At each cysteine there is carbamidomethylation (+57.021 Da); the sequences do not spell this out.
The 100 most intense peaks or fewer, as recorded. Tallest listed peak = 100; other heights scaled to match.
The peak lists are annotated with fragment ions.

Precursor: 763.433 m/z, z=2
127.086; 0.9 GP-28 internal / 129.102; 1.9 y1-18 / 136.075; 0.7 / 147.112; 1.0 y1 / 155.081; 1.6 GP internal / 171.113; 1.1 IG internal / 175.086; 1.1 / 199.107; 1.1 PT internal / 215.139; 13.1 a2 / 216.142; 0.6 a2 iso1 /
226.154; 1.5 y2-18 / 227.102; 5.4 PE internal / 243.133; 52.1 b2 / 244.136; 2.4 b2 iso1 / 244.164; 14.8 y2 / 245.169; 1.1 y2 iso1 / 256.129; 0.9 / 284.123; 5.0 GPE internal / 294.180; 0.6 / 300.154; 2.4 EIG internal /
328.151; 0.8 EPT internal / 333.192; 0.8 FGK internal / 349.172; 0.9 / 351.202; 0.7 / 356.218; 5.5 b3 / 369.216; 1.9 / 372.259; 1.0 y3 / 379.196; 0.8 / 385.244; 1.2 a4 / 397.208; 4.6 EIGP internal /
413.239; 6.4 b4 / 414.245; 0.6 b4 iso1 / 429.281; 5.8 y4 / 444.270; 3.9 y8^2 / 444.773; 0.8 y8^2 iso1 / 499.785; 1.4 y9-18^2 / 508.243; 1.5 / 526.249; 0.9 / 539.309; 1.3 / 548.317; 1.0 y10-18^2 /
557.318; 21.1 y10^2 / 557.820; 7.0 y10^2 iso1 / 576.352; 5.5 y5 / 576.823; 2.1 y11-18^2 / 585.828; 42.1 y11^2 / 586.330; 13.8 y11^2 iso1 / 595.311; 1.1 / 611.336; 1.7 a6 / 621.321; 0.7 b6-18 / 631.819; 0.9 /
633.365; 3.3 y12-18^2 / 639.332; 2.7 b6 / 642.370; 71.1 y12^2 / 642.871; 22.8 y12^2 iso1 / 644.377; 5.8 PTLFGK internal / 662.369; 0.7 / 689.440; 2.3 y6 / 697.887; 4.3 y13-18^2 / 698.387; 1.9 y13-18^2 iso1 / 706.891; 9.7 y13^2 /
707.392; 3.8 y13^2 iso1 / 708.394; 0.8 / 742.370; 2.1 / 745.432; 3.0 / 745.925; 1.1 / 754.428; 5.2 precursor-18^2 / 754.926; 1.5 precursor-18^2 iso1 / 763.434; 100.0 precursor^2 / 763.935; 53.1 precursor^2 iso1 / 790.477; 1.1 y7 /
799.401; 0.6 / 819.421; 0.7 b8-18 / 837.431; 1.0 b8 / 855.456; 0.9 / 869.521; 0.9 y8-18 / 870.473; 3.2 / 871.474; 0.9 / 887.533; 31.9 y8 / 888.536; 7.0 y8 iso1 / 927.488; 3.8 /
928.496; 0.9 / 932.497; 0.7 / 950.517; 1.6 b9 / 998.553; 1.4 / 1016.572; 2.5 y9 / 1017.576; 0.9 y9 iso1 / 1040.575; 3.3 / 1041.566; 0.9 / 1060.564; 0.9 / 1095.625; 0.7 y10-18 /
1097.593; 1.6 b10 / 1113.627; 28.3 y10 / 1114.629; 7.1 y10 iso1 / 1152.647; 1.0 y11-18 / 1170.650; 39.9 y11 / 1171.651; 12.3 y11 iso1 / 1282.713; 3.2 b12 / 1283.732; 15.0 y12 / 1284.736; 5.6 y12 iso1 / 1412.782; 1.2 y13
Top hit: IEIGPEPTLFGKPK, probability 99%
Mods: none | Elemental formula: C72H116N16O20 | Monoisotopic mass: 1524.8552 Da | Share of listed intensity explained: 95% | Bond coverage: 13 of 13 | Precursor neutral mass: 1524.851 Da

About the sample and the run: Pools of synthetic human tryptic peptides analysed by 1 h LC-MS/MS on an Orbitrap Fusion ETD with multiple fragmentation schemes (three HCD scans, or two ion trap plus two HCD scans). Spectra were acquired by HCD fragmentation. Origin: chemical peptide synthesis.